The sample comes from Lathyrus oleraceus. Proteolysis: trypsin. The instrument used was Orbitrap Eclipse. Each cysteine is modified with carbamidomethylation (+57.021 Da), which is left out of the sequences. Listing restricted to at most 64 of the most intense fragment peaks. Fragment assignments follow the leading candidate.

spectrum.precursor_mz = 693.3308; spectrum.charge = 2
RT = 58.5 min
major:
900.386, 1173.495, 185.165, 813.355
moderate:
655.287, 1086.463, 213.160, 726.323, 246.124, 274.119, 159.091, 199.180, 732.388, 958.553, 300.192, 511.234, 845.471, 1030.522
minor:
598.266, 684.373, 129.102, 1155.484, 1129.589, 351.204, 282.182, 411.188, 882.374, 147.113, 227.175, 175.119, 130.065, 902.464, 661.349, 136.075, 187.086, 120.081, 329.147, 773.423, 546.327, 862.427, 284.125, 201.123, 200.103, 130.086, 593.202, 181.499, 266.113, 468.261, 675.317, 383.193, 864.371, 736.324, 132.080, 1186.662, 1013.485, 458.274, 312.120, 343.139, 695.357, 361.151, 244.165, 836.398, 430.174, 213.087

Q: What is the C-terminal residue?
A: K (lysine).

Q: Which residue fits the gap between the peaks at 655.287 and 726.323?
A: The two peaks differ by 71.036; this matches alanine (A), residue mass 71.037.

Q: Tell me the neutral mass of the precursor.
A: 1384.647 Da = 2 × (m/z − 1.00728).

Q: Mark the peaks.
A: 900.386 is y9+ | 1173.495 is y11+ | 185.165 is a2+ | 813.355 is y8+ | 655.287 is y6+ | 1086.463 is y10+ | 213.160 is b2+ | 726.323 is y7+ | 246.124 is internal SW-CO | 274.119 is internal SW | 159.091 is immonium W | 300.192 is b3+ | 511.234 is y4+ | 598.266 is y5+ | 129.102 is y1-H2O+ | 1155.484 is y11-H2O+ | 351.204 is y3+ | 282.182 is b3-H2O+ | 882.374 is y9-H2O+ | 147.113 is y1+ | 120.081 is immonium F | 201.123 is internal IS | 130.086 is y1-NH3+ | 468.261 is b4-H2O+ | 343.139 is internal SWS-H2O | 361.151 is internal SWS

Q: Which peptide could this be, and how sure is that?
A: VISWSSAGSCGFK [confident]
Looks chimeric with: QAEVLLADGQLTK [z=2] - 200.103 is b2+ | 329.147 is b3+ | 546.327 is y5+ | 661.349 is y6+ | 732.388 is y7+ | 845.471 is y8+ | 958.553 is y9+ | 1186.662 is y11+